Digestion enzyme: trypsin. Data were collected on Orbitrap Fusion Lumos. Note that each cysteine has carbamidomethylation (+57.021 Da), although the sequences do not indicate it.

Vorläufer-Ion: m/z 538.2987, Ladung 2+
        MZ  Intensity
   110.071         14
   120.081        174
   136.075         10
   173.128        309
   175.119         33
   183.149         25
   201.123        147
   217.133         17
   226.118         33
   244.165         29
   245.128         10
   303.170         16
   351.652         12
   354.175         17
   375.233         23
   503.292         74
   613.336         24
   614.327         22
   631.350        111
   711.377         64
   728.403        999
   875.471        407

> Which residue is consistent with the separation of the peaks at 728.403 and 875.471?
The distance between the peaks is 147.068, which fits the residue mass of phenylalanine (F), 147.068.

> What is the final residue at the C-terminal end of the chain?
It is arginine (R).

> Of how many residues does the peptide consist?
It has 9 residues.

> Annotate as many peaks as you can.
120.081: imm. F
173.128: a2
175.119: y1
201.123: b2
217.133: int(FP-CO)
226.118: int(PQ)
245.128: int(FP)
354.175: int(PQQ)
375.233: y3
503.292: y4
613.336: y5-H2O
614.327: y5-NH3
631.350: y5
711.377: y6-NH3
728.403: y6
875.471: y7

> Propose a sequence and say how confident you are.
SIFPQQSLR
Est. probability: 99%

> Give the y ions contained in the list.
y1, y3, y4, y5, y6 and y7.

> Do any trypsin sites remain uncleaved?
It has none.

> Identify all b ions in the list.
b2.